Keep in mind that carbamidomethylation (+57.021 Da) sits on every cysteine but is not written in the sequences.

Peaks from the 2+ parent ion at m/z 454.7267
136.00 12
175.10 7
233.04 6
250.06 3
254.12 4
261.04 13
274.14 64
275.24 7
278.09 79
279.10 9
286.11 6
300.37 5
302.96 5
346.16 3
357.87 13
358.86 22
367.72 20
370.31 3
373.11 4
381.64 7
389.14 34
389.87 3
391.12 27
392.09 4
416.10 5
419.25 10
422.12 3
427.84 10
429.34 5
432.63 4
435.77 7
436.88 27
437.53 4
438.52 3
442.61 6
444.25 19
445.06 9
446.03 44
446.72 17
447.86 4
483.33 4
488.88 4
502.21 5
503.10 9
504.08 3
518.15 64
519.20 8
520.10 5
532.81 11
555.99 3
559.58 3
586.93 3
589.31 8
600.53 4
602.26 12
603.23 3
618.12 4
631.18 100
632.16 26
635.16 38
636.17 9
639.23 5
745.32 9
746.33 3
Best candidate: YNIEDVR [near certain]
Chemical formula: C39H61N11O14
Monoisotopic mass: 907.4399 Da
Precursor error: -1.2 ppm
Bonds covered: 6 of 6
From protein: Metalloendopeptidase (PIBRA_LOCUS9471, A0A9P0TTJ7)
Neutral mass: 907.439 Da
Explained peaks:
136.00 12 ?
175.10 7 y1
233.04 6 ?
250.06 3 a2
254.12 4 ?
261.04 13 b2-NH3
274.14 64 y2
275.24 7 ?
278.09 79 b2
279.10 9 ?
286.11 6 ?
300.37 5 ?
302.96 5 ?
346.16 3 ?
357.87 13 ?
358.86 22 ?
367.72 20 ?
370.31 3 ?
373.11 4 ?
381.64 7 ?
389.14 34 y3
389.87 3 ?
391.12 27 b3
392.09 4 b3 13C
416.10 5 ?
419.25 10 ?
422.12 3 ?
427.84 10 ?
429.34 5 ?
432.63 4 ?
435.77 7 ?
436.88 27 ?
437.53 4 ?
438.52 3 ?
442.61 6 ?
444.25 19 ?
445.06 9 ?
446.03 44 p-H2O(2+)
446.72 17 ?
447.86 4 ?
483.33 4 ?
488.88 4 ?
502.21 5 b4-H2O
503.10 9 b4-NH3
504.08 3 b4-NH3 13C
518.15 64 y4
519.20 8 y4 13C
520.10 5 ?
532.81 11 ?
555.99 3 ?
559.58 3 ?
586.93 3 ?
589.31 8 ?
600.53 4 ?
602.26 12 ?
603.23 3 ?
618.12 4 b5-NH3
631.18 100 y5
632.16 26 y5 13C
635.16 38 b5
636.17 9 b5 13C
639.23 5 ?
745.32 9 y6
746.33 3 y6 13C

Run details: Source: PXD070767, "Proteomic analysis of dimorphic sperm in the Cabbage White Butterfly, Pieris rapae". The sample comes from Pieris rapae rapae. The study characterizes the sperm proteome of the Cabbage White butterfly, comparing fertilizing eupyrene sperm with anucleate apyrene sperm. Sperm morphs were separated by panning from wild-caught adult males, pooled three males per biological replicate (six per morph), and analyzed label-free with technical replicates. Conditions of this sample: health: wild-caught adult male. Proteolysis: trypsin. Instrument used: Orbitrap Fusion Lumos. Fragmentation used: CID. Fragment masses are of low resolution, good to about 0.5 m/z.